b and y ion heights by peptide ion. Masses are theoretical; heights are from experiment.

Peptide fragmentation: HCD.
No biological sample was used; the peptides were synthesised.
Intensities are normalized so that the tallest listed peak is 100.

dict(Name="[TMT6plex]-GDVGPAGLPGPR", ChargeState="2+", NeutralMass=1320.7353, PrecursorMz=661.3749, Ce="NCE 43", ions=[
    (175.119,10,"y1"),
    (272.172,9,"y2"),
    (287.192,10,"b1"),
    (329.193,3,"y3"),
    (402.219,100,"b2"),
    (426.246,39,"y4"),
    (501.287,19,"b3"),
    (539.330,5,"y5"),
    (558.308,42,"b4"),
    (596.352,6,"y6"),
    (655.361,4,"b5"),
    (667.389,2,"y7"),
    (726.398,18,"b6"),
    (764.441,10,"y8"),
    (783.420,57,"b7"),
    (821.463,20,"y9"),
    (896.504,15,"b8"),
    (920.531,40,"y10"),
    (1035.558,4,"y11"),
    (1050.578,2,"b10")
])

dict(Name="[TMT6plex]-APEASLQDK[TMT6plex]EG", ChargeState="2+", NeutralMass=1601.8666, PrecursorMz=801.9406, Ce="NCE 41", ions=[
    (301.207,100,"b1"),
    (398.260,4,"b2"),
    (527.303,30,"b3"),
    (562.340,78,"y3"),
    (598.340,16,"b4"),
    (677.367,20,"y4"),
    (685.372,18,"b5"),
    (699.903,3,"b9^2+"),
    (798.456,6,"b6"),
    (805.425,18,"y5"),
    (918.509,9,"y6"),
    (926.514,6,"b7"),
    (1005.541,13,"y7"),
    (1041.541,16,"b8"),
    (1076.578,13,"y8"),
    (1205.621,3,"y9"),
    (1302.674,19,"y10")
])

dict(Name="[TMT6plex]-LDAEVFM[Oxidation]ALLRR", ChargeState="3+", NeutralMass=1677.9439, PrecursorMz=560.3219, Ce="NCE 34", ions=[
    (166.114,2,"y2^2+"),
    (175.119,82,"y1"),
    (222.656,5,"y3^2+"),
    (279.198,4,"y4^2+"),
    (314.716,14,"y5^2+"),
    (331.220,6,"y2"),
    (343.254,6,"b1"),
    (388.234,8,"y6^2+"),
    (444.304,11,"y3"),
    (458.281,37,"b2"),
    (461.768,7,"y7^2+"),
    (511.302,40,"y8^2+"),
    (529.318,20,"b3"),
    (557.388,11,"y4"),
    (611.342,17,"y10^2+"),
    (628.425,12,"y5"),
    (658.361,100,"b4"),
    (668.856,6,"y11^2+"),
    (752.923,33,"b11^2+"),
    (757.429,76,"b5"),
    (775.461,5,"y6"),
    (904.498,21,"b6")
])